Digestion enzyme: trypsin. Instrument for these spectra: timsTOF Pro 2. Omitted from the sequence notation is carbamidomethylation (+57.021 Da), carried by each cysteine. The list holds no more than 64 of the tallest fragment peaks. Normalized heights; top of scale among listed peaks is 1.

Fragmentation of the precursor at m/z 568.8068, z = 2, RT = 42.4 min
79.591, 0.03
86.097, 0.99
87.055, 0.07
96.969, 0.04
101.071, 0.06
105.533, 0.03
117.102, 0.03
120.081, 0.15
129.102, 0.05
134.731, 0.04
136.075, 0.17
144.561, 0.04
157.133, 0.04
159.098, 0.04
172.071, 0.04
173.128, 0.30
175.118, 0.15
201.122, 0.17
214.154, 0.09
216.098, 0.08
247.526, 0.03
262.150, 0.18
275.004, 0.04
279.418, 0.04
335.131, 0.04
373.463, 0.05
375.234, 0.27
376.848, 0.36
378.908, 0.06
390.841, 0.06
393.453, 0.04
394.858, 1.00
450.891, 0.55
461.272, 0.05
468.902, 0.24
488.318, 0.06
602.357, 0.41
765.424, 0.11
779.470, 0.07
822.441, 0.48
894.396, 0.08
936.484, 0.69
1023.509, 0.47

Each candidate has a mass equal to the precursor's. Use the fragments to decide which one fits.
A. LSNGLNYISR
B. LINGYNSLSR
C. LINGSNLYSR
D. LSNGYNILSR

The answer is D. b and y ions with a match: 8 for A, 4 for B, 3 for C and 10 for D.

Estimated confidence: 99%
Peak labels:
  175.118 y1
  262.150 y2
  375.234 y3
  488.318 y4
  602.357 y5
  765.424 y6
  822.441 y7
  936.484 y8
  1023.509 y9
  201.122 b2
  173.128 a2
  172.071 int. NG
  335.131 int. NGY
  86.097 immonium L/I
  87.055 immonium N
  136.075 immonium Y